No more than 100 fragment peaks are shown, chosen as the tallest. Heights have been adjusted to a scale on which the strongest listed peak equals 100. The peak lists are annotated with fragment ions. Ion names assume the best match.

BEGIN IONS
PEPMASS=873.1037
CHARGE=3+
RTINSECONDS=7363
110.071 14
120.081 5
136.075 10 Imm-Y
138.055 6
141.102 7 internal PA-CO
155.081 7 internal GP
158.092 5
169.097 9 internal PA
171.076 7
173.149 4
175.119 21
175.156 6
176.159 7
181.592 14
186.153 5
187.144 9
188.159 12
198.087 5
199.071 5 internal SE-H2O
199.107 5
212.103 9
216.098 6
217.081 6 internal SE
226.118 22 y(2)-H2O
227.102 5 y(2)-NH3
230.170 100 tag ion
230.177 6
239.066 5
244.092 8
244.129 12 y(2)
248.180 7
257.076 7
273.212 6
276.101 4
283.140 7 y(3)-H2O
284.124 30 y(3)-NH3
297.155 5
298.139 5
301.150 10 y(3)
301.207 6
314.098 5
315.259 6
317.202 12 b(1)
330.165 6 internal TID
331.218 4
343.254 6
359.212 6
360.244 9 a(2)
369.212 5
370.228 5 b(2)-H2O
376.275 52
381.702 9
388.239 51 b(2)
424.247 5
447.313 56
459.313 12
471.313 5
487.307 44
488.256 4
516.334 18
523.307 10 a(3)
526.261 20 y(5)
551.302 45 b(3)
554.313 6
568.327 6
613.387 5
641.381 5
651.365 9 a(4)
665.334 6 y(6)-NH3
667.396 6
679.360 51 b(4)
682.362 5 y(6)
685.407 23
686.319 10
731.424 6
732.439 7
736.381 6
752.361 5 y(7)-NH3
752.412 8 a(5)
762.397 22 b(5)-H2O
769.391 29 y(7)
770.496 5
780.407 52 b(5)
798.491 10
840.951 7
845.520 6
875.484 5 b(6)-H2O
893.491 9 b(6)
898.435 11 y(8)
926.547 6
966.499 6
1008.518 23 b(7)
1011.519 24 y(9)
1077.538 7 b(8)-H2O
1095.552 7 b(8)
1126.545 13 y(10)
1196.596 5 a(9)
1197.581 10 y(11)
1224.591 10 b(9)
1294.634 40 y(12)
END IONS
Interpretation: (tmt)-SAYQTIDSEVPADLESRPQGPQ
Match probability: 0.99
Other candidates: none in contention
Mods: a TMT 6/10/11-plex tag on the N-terminus | Error: +0.9 ppm | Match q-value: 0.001 | Measured neutral mass: 2616.289 Da | Termini: one end was not made by the enzyme | Residues the ladder does not order: P18-Q19, P21-Q22

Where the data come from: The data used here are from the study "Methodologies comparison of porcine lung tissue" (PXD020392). The analysed material came from Sus scrofa domesticus. Conditions of this sample: material: lung tissue; tmt mix: control and hydrogen sulfide inhalation lung samples; fraction: fraction 4. Digestion enzyme: trypsin. Instrument = Orbitrap Fusion Lumos; fragmentation = HCD.